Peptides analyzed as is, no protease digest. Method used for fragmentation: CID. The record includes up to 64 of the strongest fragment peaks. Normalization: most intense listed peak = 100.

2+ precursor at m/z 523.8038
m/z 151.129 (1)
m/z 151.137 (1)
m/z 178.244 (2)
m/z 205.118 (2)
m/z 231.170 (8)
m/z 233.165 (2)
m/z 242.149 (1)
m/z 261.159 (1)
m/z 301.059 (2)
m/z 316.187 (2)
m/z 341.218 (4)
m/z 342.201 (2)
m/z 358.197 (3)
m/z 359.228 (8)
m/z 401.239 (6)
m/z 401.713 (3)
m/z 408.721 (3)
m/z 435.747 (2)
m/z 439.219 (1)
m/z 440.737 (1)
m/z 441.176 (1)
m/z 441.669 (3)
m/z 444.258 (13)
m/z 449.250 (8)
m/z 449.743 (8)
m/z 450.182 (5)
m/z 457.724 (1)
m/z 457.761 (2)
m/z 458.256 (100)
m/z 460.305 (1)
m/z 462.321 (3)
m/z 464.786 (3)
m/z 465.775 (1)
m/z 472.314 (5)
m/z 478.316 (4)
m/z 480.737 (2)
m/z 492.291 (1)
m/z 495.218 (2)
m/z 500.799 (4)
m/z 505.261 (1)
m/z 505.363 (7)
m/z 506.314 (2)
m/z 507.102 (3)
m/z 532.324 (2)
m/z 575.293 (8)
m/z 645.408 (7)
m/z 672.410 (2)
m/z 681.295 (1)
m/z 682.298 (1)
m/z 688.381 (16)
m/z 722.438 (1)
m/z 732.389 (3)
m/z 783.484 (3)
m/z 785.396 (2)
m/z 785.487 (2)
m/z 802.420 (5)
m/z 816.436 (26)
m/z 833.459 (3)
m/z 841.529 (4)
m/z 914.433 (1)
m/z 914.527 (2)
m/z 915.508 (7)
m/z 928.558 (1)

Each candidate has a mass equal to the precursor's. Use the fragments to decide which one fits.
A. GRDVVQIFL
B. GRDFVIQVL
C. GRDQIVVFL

Select B (GRDFVIQVL). Matched b and y fragment ions: 2 for A, 9 for B and 2 for C.

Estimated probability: 0.99
Peak annotations: {"231.170": "y2", "359.228": "y3", "472.314": "y4", "575.293": "b5", "688.381": "b6", "816.436": "b7", "408.721": "b7^2+", "915.508": "b8", "458.256": "b8^2+", "341.218": "y3-H2O", "342.201": "y3-NH3", "449.250": "b8-H2O^2+", "449.743": "b8-NH3^2+", "242.149": "IQ internal"}